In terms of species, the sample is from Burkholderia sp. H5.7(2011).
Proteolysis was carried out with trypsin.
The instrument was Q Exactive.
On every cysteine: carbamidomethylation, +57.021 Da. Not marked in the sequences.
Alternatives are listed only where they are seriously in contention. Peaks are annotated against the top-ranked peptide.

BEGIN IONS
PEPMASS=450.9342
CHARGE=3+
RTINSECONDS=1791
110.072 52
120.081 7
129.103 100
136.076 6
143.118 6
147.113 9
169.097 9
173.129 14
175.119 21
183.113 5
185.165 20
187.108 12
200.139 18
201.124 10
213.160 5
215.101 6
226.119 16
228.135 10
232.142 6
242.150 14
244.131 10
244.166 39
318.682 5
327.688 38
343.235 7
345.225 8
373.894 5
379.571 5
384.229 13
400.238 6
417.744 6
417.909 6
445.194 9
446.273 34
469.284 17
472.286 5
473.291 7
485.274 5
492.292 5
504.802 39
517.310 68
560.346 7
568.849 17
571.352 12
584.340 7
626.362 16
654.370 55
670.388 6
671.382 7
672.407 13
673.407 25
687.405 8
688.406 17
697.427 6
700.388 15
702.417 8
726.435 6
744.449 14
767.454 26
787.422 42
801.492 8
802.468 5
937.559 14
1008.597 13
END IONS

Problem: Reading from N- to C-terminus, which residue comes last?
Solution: That is arginine (R).

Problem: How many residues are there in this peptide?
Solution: The peptide has 13 residues.

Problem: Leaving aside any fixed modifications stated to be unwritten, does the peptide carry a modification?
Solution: The answer is no.

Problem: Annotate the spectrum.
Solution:
- y1 +R, 175.119
- y2 +G, 232.142
- y3 +I, 345.225
- y4 +T, 446.273
- y5 +A, 517.310
- y6 +H, 654.370
- y6++, 327.688
- y7 +I, 767.454
- y7++, 384.229
- y9 +GI, 937.559
- y9++, 469.284
- y10 +A, 1008.597
- y10++, 504.802
- y11++ +K, 568.849
- y11+++, 379.571
- y12++ +D, 626.362
- y12+++, 417.909
- b2 +VD, 215.101
- b6, 584.340
- b7 +I, 697.427
- b8++ +H, 417.744
- y6-H2O++, 318.682
- a2, 187.108
- int KA, 200.139
- int AGI, 242.150
- int DK, 244.131
- imm(H), 110.072

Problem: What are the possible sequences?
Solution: VDKAGIIHATIGR (very high)